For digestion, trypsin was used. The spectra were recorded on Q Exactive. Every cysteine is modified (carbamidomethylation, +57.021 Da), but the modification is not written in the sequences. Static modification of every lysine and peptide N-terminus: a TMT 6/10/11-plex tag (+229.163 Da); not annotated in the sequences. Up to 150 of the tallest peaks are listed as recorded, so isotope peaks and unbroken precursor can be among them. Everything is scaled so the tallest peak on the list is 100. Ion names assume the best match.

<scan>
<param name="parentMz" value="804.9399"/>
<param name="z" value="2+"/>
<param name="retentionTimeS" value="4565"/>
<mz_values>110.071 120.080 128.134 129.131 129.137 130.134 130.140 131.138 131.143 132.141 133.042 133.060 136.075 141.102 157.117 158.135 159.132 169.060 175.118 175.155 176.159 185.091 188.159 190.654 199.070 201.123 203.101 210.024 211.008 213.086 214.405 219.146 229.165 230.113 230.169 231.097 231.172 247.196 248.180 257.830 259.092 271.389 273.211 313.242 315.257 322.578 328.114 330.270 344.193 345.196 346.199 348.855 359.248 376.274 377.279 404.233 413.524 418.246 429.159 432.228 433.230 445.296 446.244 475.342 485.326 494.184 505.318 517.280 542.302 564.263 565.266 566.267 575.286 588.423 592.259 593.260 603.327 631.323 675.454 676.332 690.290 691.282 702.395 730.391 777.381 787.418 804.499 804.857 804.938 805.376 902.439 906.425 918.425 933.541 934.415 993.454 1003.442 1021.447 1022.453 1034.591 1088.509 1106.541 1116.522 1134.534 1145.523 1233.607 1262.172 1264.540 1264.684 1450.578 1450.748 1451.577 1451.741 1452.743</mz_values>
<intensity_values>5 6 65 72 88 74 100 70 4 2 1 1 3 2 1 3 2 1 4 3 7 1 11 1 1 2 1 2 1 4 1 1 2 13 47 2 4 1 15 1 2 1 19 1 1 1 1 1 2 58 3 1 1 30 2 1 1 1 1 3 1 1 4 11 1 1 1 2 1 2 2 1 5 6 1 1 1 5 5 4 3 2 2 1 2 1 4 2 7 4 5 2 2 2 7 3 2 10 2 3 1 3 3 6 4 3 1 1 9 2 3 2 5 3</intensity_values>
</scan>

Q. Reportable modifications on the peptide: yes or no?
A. Yes, namely deamidation on N1.

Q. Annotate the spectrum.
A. 376.274 [y1]; 475.342 [y2]; 588.423 [y3]; 675.454 [y4]; 933.541 [y6]; 1034.591 [y7]; 1264.684 [y9]; 345.196 [b1]; 446.244 [b2]; 575.286 [b3]; 676.332 [b4]; 934.415 [b6]; 1021.447 [b7]; 1134.534 [b8]; 1233.607 [b9]; 359.248 [y1-NH3]; 1003.442 [b7-H2O]; 1116.522 [b8-H2O]; 418.246 [a2]; 906.425 [a6]; 993.454 [a7]; 1106.541 [a8]; 804.938 [p^2]; 201.123 [internal SL]; 203.101 [internal TE-CO]; 213.086 [internal TE-H2O]; 231.097 [internal TE]; 259.092 [internal EE]; 230.169 [intact tag]; 128.134 [reporter ion]; 129.131 [reporter ion]; 129.137 [reporter ion]; 130.134 [reporter ion]; 130.140 [reporter ion]; 131.138 [reporter ion]; 131.143 [reporter ion]; 132.141 [reporter ion 13C]; 231.172 [intact tag 13C]; 346.199 [b1 13C]; 377.279 [y1 13C]; 1022.453 [b7 13C]

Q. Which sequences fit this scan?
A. N(deam)TETEESLVK
Est. probability: 0.99

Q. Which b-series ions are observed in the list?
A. b1, b2, b3, b4, b6, b7, b8 and b9.

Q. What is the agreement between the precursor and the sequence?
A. From the calculated m/z, 804.9403, an error of -0.5 ppm follows.